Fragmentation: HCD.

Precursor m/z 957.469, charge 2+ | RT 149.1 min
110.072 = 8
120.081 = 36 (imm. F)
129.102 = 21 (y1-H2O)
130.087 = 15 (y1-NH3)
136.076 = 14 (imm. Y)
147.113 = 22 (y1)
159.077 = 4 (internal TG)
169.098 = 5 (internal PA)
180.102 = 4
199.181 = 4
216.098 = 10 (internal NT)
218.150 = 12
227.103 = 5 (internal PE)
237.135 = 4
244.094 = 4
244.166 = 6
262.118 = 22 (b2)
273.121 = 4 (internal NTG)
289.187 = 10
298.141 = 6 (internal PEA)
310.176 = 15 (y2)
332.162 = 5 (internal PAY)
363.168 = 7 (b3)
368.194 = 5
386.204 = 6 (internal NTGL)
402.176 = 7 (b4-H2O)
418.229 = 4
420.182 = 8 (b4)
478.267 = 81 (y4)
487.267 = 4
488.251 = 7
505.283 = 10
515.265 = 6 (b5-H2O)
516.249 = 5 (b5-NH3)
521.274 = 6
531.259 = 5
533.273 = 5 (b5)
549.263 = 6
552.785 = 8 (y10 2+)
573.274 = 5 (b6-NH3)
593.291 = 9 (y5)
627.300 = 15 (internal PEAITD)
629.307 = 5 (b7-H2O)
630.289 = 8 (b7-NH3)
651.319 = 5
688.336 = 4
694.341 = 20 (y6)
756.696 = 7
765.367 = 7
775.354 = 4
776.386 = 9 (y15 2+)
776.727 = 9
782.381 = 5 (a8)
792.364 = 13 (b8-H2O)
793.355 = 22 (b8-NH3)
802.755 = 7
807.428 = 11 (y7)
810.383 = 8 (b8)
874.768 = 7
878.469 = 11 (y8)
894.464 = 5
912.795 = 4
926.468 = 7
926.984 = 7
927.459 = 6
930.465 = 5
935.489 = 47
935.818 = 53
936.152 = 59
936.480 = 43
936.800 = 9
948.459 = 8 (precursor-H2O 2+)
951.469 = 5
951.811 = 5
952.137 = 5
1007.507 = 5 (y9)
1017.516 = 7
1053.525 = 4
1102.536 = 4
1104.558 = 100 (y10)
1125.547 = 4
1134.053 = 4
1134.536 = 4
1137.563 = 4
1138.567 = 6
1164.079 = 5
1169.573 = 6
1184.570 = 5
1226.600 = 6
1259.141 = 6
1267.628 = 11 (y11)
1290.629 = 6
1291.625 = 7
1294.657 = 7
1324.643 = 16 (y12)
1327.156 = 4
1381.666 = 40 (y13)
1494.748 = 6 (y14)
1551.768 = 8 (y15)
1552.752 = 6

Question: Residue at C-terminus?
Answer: Lysine (K).

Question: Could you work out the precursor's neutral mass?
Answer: Neutral mass: 1912.923 Da; formula: (m/z − 1.00728) × 2.

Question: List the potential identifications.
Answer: FNTGLGGYPEAITDPAYK
Assignment confidence: almost certain, 99%

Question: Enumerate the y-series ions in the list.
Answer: y1, y2, y4, y5, y6, y7, y8, y9, y10, y11, y12, y13, y14 and y15.

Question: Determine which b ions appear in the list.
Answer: b2, b3, b4, b5 and b8.